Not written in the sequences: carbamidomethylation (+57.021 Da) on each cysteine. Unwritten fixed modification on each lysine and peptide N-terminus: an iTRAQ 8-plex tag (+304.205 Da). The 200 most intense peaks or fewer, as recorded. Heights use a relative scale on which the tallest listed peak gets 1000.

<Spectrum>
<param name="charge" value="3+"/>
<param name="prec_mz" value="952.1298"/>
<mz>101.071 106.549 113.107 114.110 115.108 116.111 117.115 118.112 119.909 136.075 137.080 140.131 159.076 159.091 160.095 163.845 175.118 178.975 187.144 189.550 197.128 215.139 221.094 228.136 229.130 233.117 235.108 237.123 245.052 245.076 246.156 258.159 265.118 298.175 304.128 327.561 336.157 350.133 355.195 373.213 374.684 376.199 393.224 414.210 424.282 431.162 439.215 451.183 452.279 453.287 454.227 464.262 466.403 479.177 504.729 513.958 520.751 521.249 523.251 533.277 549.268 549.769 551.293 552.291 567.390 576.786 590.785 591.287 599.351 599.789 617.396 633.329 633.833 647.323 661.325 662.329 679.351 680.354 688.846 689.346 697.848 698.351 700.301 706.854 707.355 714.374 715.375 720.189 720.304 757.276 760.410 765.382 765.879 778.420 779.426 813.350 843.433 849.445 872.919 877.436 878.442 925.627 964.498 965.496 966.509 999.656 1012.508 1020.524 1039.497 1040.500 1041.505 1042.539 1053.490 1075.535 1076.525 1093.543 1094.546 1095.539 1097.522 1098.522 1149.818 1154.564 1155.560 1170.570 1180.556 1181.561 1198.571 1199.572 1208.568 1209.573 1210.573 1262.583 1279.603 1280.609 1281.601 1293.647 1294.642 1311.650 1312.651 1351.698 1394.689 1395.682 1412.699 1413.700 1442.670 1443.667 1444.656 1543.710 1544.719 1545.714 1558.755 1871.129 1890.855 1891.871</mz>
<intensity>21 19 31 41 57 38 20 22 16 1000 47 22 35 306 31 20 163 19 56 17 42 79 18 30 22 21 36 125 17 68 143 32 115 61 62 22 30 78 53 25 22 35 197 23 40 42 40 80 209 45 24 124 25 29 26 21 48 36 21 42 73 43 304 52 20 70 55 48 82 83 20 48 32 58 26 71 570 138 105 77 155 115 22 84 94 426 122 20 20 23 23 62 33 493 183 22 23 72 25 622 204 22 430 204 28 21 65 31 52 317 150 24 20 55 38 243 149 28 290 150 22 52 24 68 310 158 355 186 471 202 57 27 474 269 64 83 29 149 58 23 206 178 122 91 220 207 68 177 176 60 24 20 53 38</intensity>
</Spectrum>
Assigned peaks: imm(Q) = 101.07; reporter = 113.11; reporter = 114.11; reporter = 115.11; reporter = 116.11; reporter = 117.12; reporter = 118.11; imm(Y) = 136.08; imm(Y)+i = 137.08; internal GT = 159.08; imm(W) = 159.09; imm(W)+i = 160.10; y1 = 175.12; internal TL-28 = 187.14; internal TL-18 = 197.13; internal TL = 215.14; internal VQ = 228.14; y2-17 = 229.13; internal YA = 235.11; internal TY-28 = 237.12; internal DE = 245.08; y2 = 246.16; internal TY = 265.12; internal TYA = 336.16; internal YAD = 350.13; y3-17 = 376.20; y3 = 393.22; internal WVQ = 414.21; a1 = 424.28; internal TYAD = 451.18; b1 = 452.28; y4 = 464.26; internal YADE = 479.18; y5-18 = 533.28; y5 = 551.29; y5+i = 552.29; b2 = 599.35; y6-17 = 662.33; y6 = 679.35; y6+i = 680.35; b3 = 714.37; b3+i = 715.38; y7-18 = 760.41; y7 = 778.42; y7+i = 779.43; a4 = 849.45; b4 = 877.44; b4+i = 878.44; y8 = 964.50; y8+i = 965.50; a5 = 1012.51; b5 = 1040.50; b5+i = 1041.51; y9-18 = 1075.54; y9-17 = 1076.53; y9 = 1093.54; y9+i = 1094.55; b6 = 1097.52; b6+i = 1098.52; a7 = 1170.57; b7-18 = 1180.56; b7-18+i = 1181.56; b7 = 1198.57; b7+i = 1199.57; y10 = 1208.57; y10+i = 1209.57; y10+2i = 1210.57; y11-17 = 1262.58; y11 = 1279.60; y11+i = 1280.61; b8-18 = 1293.65; b8-18+i = 1294.64; b8 = 1311.65; b8+i = 1312.65; b9-18 = 1394.69; b9-18+i = 1395.68; b9 = 1412.70; b9+i = 1413.70; y12 = 1442.67; y12+i = 1443.67; y13 = 1543.71; y13+i = 1544.72; y13+2i = 1545.71; b13 = 1890.86; b13+i = 1891.87
First choice: FFDYYGTLTYADEWVQSAFAR 99%
PTMs: only the fixed ones; Formula: C129[13C]7H184N29[15N]O38; Calculated mass: 2853.3593 Da; Matched intensity: 83%; Bonds covered: 20 of 20; Neutral mass: 2853.368 Da; Order not shown by the fragments: none

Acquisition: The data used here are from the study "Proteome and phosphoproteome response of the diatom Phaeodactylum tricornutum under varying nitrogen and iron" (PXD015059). Origin (species): Phaeodactylum tricornutum. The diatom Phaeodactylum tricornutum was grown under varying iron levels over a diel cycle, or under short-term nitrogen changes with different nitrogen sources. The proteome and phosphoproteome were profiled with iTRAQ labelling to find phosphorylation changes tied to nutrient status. Conditions of this sample: material: cells. The peptides come from proteins digested with trypsin. The instrument in this experiment was LTQ Orbitrap Velos.